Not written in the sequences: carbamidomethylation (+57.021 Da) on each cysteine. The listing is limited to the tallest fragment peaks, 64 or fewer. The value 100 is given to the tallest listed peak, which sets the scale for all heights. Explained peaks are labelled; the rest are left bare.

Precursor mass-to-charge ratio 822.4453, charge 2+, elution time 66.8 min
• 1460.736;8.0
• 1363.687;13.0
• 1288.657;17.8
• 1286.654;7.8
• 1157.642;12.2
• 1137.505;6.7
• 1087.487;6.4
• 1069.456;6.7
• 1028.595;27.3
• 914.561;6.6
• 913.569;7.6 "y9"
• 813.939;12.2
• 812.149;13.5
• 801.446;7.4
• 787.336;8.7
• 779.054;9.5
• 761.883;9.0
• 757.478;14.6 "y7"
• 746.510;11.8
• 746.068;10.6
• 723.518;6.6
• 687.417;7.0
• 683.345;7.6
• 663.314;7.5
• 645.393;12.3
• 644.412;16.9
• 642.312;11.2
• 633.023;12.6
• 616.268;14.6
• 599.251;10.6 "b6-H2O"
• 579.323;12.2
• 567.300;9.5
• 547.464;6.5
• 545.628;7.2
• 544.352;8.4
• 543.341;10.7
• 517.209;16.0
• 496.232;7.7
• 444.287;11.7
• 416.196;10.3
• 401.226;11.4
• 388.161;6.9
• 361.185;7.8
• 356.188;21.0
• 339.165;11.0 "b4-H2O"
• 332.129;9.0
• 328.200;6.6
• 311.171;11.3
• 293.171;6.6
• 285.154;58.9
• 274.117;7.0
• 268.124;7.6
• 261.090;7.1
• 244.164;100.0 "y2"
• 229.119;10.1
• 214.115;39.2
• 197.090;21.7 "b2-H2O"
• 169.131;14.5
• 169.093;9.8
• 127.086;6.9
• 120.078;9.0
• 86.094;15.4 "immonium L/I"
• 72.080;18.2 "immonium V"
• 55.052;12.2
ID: [Formyl]-VSAAMENGVLTVTVPK - very low, 30%; alternatively VS[Formyl]AAMENGVLTVTVPK - very low, 10%; alternatively something unlisted - low, 60%
These differ only in where the modification sits.
Neutral mass: 1642.876 Da

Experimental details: The origin of the sample is Morus alba. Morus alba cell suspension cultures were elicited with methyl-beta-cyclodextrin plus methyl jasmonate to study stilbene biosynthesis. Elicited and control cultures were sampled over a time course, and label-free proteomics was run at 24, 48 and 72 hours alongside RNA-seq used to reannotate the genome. Experimental condition: material: suspension culture cells; extract: total protein, phenol extraction, tryptic digest. Proteins were digested with trypsin. The mass spectrometer used was 6550 iFunnel Q-TOF LC/MS, with CID as the fragmentation method.